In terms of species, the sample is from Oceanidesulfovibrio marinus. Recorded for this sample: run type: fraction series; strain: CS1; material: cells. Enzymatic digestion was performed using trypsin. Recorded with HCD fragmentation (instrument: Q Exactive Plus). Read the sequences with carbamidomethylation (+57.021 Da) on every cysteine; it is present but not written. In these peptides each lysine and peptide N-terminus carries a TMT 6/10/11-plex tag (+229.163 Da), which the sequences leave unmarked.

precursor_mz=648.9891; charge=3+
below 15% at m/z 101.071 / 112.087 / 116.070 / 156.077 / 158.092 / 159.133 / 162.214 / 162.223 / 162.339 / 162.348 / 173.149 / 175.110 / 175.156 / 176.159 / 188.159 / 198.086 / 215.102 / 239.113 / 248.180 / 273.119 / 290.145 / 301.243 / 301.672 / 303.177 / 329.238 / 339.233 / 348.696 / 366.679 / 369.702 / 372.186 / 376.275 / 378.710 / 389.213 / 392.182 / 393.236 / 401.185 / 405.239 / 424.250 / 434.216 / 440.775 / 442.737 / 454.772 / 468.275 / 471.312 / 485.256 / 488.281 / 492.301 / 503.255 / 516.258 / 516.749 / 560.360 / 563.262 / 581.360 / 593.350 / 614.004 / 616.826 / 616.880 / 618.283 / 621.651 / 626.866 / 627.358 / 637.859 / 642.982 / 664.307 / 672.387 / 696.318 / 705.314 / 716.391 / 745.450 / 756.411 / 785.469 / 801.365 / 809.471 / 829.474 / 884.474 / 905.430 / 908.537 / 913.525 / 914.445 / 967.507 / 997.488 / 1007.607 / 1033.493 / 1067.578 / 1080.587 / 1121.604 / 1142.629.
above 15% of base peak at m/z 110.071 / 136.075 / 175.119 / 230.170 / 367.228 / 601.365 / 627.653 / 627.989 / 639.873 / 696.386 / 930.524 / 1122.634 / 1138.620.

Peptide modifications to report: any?
Yes. To be listed: oxidation on M6.

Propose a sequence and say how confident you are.
VYTYQM(ox)LHTEVCR
Estimated confidence: firm, 99%

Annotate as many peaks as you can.
175.119 y1 | 230.170 intact tag | 110.071 H immonium | 627.989 parent-CH4SO^3+i | 136.075 Y immonium | 627.653 parent-CH4SO^3 | 664.307 y5 | 801.365 y6 | 593.350 b3 | 101.071 Q immonium | 401.185 y6^2 | 756.411 b4 | 158.092 y1-NH3 | 884.474 b5 | 563.262 y4 | 392.182 y6-H2O^2 | 967.507 b6-CH4SO | 642.982 parent-H2O^3 | 112.087 R-NH3 immonium | 997.488 y8-CH4SO | 914.445 y7 | 434.216 y3 | 329.238 b1 | 301.243 a1 | 492.301 b2 | 1080.587 b7-CH4SO
Looks chimeric with: HTIDLVVDR/2 at m/z 648.88, with 290.145 y2 | 389.213 y3 | 468.275 b2 | 488.281 y4 | 581.360 b3 | 601.365 y5 | 696.386 b4 | 716.391 y6 | 809.471 b5 | 829.474 y7 | 908.537 b6 | 930.524 y8 | 1007.607 b7 | 1122.634 b8